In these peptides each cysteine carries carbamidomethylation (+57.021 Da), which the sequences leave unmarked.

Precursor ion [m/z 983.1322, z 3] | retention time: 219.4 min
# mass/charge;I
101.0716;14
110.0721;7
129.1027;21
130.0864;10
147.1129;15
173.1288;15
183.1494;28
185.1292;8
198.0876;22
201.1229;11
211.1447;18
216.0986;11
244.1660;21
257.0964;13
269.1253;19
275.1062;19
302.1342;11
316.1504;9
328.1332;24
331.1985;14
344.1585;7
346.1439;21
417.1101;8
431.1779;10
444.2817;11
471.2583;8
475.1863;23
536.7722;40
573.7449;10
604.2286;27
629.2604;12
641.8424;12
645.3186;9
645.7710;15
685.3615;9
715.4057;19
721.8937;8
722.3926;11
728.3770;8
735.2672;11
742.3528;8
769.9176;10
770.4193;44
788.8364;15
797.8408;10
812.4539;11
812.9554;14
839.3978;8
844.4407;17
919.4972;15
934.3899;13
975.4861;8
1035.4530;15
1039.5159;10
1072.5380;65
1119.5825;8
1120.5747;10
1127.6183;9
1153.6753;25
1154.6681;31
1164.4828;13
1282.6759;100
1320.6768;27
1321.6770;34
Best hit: [+42.0106]-MTAEEMKATESGAQSAPLPMEGVDISPK (confidence 0.99)
PTMs: acetylation on the N-terminus; Mass error: +3.0 ppm; Backbone bonds with an ion: 17 of 27; Order taken from the database: M1-T2, K7-T9, S11-S15, P17-L18, G22-D24
Fragment annotation:
Q immonium: 101.07
y1-H2O: 129.10
y1-NH3: 130.09
y1: 147.11
int IS-CO: 173.13
int PL-CO: 183.15
int QS-H2O: 198.09
int IS: 201.12
int PL: 211.14
int QS: 216.10
y2: 244.17
b2-H2O: 257.10
b2: 275.11
int TAE: 302.13
int DIS: 316.15
b3-H2O: 328.13
y3: 331.20
int SGAQ: 344.16
b3: 346.14
int TAEE: 431.18
y4: 444.28
b4: 475.19
y10(2+): 536.77
b10-H2O(2+): 573.74
b5: 604.23
int PMEGVD: 629.26
y12(2+): 641.84
b12-H2O(2+): 645.77
y7: 715.41
b6: 735.27
b15-H2O(2+): 788.84
b15(2+): 797.84
y8: 844.44
y9: 975.49
b9: 1035.45
y10: 1072.54
b10: 1164.48
y12: 1282.68

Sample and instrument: Sample: Homo sapiens. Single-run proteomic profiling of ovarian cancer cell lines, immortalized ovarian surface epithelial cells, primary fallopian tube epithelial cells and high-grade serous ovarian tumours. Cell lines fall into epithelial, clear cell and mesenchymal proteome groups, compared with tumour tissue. Sample details: material: cell line; strain: PEO1. The peptides come from proteins digested with trypsin. Fragmentation by HCD.